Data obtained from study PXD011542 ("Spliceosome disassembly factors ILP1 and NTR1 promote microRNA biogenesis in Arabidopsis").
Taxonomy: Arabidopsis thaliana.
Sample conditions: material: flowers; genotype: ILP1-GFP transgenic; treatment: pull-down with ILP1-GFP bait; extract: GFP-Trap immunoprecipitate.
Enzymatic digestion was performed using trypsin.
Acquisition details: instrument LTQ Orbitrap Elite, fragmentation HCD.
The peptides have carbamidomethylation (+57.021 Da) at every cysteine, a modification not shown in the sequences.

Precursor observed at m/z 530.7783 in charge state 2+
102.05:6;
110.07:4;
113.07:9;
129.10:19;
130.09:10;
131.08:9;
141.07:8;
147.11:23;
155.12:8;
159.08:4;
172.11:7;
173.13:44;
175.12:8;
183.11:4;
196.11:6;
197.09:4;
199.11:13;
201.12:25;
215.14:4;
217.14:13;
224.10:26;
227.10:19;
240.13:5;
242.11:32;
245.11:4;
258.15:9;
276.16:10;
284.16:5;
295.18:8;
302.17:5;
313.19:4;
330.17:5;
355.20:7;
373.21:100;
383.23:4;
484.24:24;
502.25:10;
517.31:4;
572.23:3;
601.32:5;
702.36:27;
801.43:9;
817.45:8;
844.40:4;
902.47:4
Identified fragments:
- y1, 147.11
- y2, 276.16
- y3, 373.21
- y4, 502.25
- y5, 601.32
- y6, 702.36
- y7, 801.43
- y8, 902.47
- b2, 159.08
- y1-H2O, 129.10
- y1-NH3, 130.09
- y2-H2O, 258.15
- y3-H2O, 355.20
- y4-H2O, 484.24
- b2-H2O, 141.07
- b3-H2O, 242.11
- a2, 131.08
- internal TV-CO, 173.13
- internal TV-H2O, 183.11
- internal EP-CO, 199.11
- internal TV, 201.12
- internal EP, 227.10
- internal TTV-H2O, 284.16
- internal TTV, 302.17
- internal TVE, 330.17
- imm. E, 102.05
Peptide call: GTTVTVEPEK
ID confidence: 0.99
Modified residues: none
Elemental formula: C45H77N11O18
Cleavages seen: 8 of 9
Neutral mass: 1059.542 Da